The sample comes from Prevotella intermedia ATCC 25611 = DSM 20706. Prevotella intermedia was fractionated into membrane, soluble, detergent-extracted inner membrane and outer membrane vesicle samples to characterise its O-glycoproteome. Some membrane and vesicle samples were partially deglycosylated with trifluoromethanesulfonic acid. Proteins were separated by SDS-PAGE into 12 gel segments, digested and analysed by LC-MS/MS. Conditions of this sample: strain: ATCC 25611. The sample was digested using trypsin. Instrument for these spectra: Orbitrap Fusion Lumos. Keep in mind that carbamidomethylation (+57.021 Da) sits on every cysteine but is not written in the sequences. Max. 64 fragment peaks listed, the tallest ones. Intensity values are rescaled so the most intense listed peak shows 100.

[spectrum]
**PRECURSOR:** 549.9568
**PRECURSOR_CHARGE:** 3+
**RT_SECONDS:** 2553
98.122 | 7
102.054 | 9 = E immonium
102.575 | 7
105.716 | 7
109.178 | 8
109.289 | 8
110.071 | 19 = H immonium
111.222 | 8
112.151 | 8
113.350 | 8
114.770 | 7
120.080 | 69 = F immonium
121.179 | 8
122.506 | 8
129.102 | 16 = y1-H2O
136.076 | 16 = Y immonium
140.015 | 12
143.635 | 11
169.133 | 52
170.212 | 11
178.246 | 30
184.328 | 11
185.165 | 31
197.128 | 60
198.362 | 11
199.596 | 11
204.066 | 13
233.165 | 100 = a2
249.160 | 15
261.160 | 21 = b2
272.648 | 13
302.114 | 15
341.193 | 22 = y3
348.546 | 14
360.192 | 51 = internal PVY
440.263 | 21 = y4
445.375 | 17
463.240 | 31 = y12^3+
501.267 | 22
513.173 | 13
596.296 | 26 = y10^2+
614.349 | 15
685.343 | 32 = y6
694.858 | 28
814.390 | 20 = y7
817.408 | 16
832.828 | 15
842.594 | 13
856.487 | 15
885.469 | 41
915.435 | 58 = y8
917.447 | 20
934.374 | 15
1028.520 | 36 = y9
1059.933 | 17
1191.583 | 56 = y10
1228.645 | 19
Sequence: FIPVYITENMVGHK - confident
Monoisotopic mass: 1646.8490 Da
Precursor mass error: -0.3 ppm
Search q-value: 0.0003